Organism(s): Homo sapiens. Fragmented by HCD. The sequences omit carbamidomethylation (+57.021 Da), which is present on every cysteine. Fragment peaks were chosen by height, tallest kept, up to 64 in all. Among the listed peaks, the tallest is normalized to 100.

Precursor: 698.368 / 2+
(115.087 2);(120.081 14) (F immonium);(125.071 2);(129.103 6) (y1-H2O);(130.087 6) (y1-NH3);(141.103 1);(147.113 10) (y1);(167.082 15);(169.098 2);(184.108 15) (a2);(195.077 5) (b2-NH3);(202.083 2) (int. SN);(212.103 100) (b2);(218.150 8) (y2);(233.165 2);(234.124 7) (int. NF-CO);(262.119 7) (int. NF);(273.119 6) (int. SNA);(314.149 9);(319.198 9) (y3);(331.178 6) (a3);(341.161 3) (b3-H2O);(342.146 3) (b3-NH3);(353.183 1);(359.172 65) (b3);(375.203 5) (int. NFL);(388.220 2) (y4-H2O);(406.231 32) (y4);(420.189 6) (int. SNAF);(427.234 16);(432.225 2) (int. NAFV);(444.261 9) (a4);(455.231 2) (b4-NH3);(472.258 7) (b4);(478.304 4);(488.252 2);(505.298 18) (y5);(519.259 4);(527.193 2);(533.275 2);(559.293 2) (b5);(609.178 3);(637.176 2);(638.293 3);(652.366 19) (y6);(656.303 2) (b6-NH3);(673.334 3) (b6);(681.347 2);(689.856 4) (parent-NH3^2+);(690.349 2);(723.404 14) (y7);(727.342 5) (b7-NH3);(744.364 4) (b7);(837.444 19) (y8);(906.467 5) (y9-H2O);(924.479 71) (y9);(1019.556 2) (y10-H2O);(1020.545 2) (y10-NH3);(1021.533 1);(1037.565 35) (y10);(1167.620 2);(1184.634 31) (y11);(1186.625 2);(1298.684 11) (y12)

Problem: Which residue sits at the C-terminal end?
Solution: Lysine [K].

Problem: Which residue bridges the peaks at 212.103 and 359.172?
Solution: Between the peaks lies a gap of 147.069, matching phenylalanine (F), for which the residue mass is 147.068.

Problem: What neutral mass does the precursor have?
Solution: Multiplying (m/z − 1.00728) by 2 gives a neutral mass of 1394.721 Da.

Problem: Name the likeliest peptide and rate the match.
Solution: PNFLSNAFVSTAK, firm

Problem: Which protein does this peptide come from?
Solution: Tudor-interacting repair regulator protein (NUDT16L1, Q9BRJ7), residues 158 to 170.

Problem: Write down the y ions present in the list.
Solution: y1, y2, y3, y4, y5, y6, y7, y8, y9, y10, y11 and y12.

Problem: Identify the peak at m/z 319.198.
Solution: The peak at m/z 319.198 is the ion y3, which here means the last 3 residues (TAK), charge 1+.